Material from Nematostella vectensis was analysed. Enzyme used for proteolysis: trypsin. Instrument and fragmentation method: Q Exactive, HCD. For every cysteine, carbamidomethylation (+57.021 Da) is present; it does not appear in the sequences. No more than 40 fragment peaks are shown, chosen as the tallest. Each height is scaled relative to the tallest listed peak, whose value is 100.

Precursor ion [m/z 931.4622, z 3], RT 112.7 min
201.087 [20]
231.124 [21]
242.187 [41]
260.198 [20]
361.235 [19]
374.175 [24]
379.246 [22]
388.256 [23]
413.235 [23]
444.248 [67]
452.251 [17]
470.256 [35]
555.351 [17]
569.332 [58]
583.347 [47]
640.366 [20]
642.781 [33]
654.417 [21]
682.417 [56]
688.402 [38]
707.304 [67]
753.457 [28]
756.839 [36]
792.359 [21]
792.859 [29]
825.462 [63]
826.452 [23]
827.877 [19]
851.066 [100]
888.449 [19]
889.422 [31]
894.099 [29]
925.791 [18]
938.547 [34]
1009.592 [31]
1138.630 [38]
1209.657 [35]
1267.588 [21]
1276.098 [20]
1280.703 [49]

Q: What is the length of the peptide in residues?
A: 26 residues in total.

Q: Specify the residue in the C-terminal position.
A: K, that is, lysine.

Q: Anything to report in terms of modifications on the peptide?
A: None to report.

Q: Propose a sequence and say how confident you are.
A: IKHCDDDESLAEVAAEALHNSVGALK
How sure: 0.99

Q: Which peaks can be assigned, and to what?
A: 201.087 is internal AE | 242.187 is b2+ | 260.198 is y2+ | 361.235 is b3-H2O+ | 379.246 is b3+ | 388.256 is y4+ | 413.235 is y8++ | 642.781 is b11++ | 688.402 is y7+ | 707.304 is b12++ | 756.839 is b13++ | 792.359 is b14++ | 792.859 is b14++ isotope | 825.462 is y8+ | 827.877 is b15++ | 851.066 is y24+++ | 925.791 is prec-NH3+++ | 938.547 is y9+ | 1009.592 is y10+ | 1138.630 is y11+ | 1209.657 is y12+ | 1267.588 is y24-NH3++ | 1276.098 is y24++ | 1280.703 is y13+